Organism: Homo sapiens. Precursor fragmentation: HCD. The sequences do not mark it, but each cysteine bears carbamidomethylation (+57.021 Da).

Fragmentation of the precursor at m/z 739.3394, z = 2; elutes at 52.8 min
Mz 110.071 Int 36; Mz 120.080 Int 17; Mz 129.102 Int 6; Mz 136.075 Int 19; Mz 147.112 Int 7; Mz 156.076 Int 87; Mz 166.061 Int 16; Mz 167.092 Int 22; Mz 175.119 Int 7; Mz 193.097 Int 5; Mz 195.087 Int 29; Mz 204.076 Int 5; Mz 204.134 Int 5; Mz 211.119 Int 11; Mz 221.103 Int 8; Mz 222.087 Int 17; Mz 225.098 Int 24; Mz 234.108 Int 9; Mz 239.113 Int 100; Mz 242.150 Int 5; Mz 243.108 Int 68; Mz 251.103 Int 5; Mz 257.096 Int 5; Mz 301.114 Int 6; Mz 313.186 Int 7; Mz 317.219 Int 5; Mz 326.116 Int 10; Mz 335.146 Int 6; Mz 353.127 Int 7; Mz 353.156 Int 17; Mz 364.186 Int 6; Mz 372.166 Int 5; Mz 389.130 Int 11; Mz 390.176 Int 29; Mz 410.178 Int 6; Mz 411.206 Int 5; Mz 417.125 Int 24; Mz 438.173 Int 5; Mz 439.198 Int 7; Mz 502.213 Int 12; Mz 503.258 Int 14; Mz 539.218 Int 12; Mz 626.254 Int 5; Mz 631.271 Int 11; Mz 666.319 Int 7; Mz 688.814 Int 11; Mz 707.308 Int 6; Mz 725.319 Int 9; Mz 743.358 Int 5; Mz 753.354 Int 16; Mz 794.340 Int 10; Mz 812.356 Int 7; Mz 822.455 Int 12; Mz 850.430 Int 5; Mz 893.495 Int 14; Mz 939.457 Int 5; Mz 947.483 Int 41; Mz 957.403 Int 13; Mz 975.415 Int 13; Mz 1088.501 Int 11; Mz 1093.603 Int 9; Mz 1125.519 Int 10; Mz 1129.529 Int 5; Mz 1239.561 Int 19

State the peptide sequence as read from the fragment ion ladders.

The precursor at m/z 739.3394, charge 2+, has a neutral mass of 1476.664 Da.

y ladder, starting at 19.018 for water plus a proton, read from the C-terminus:
y1 156.076: +137.058 = H
y2 243.108: +87.032 = S
y3 390.176: +147.068 = F
y4 503.258: +113.082 = L/I
y5 666.319: +163.061 = Y
y6 753.354: +87.035 = S
y8 939.457: +186.103 = a gap (could be S + V, in either order)
y 1125.519: +186.062 = a gap (could be W, or A + D, or E + G, in either order)
y 1239.561: +114.042 = N
The whole peptide (MH+) lies 238.11 above the last y ion, matching a gap (could be H + T, in either order)

b series, N-terminal residue first, counted from a proton (1.007):
b2 239.113: +238.106 = a gap (could be H + T, in either order)
b3 353.156: +114.043 = N
b4 410.178: +57.022 = G
b5 539.218: +129.040 = E
b6 626.254: +87.036 = S
b7 725.319: +99.065 = V
b8 812.356: +87.037 = S
b9 975.415: +163.059 = Y
b10 1088.501: +113.086 = L/I
From the last b ion up to MH+ less water: 371.16 = residues left unassigned

Together the steps give (238.106 Da)NGESVSYLFSH, with each open stretch written as its mass. Any L could be I.

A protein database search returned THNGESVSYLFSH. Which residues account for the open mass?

TH weighs 238.107, for the gap of 238.106.
Calculated mass 1476.663 Da; observed 1476.664 Da.

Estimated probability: 0.99
Labelled peaks:
m/z 110.071: imm(H)
m/z 120.080: imm(F)
m/z 136.075: imm(Y)
m/z 156.076: y1
m/z 211.119: a2
m/z 221.103: b2-18
m/z 225.098: y2-18
m/z 239.113: b2
m/z 243.108: y2
m/z 251.103: internal-SY
m/z 301.114: internal-NGE
m/z 335.146: b3-18
m/z 353.156: b3
m/z 364.186: internal-SYL
m/z 372.166: y3-18
m/z 390.176: y3
m/z 410.178: b4
m/z 438.173: internal-HNGE
m/z 503.258: y4
m/z 539.218: b5
m/z 626.254: b6
m/z 666.319: y5
m/z 688.814: y12^2+
m/z 707.308: b7-18
m/z 725.319: b7
m/z 753.354: y6
m/z 794.340: b8-18
m/z 812.356: b8
m/z 939.457: y8
m/z 957.403: b9-18
m/z 975.415: b9
m/z 1088.501: b10
m/z 1125.519: y10
m/z 1239.561: y11